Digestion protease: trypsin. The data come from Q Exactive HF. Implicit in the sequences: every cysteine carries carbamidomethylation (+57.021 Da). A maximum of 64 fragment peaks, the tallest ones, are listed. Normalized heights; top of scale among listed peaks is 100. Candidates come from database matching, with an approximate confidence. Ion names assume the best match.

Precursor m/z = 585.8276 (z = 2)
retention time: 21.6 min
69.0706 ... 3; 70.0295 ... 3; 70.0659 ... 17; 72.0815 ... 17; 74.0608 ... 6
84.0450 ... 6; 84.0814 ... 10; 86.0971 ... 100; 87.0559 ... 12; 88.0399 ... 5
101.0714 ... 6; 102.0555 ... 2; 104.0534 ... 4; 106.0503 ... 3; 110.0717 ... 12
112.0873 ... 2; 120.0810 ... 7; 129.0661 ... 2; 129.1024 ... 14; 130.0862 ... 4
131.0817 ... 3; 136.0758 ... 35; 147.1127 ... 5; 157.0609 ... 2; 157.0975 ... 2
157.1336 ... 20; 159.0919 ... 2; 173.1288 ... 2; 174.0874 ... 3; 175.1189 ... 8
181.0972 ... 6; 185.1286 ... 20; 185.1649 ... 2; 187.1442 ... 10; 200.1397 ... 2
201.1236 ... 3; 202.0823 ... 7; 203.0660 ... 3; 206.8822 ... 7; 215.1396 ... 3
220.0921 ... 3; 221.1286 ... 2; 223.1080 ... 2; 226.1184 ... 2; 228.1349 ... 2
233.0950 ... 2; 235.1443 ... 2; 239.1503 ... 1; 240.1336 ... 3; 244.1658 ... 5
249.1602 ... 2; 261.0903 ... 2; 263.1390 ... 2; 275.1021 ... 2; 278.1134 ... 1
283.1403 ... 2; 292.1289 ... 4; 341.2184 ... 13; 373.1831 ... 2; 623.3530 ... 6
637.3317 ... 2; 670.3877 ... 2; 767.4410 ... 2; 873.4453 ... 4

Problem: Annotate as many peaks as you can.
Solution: y1 (106.0503), y2 (220.0921), y8 (873.4453), b2 (185.1286), b6 (670.3877), b7 (767.4410), y1-H2O (88.0399), y2-H2O (202.0823), y2-NH3 (203.0660), a2 (157.1336), int(IS-CO) (173.1288), int(LN-CO) (200.1397), int(IS) (201.1236), int(LN) (228.1349), int(SER) (373.1831), P immonium (70.0659), E-H2O immonium (84.0450), L/I immonium (86.0971), N immonium (87.0559), E immonium (102.0555), R-NH3 immonium (112.0873)

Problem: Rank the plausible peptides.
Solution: IAISERPALNS (high)

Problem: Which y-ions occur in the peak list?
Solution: y1, y2 and y8.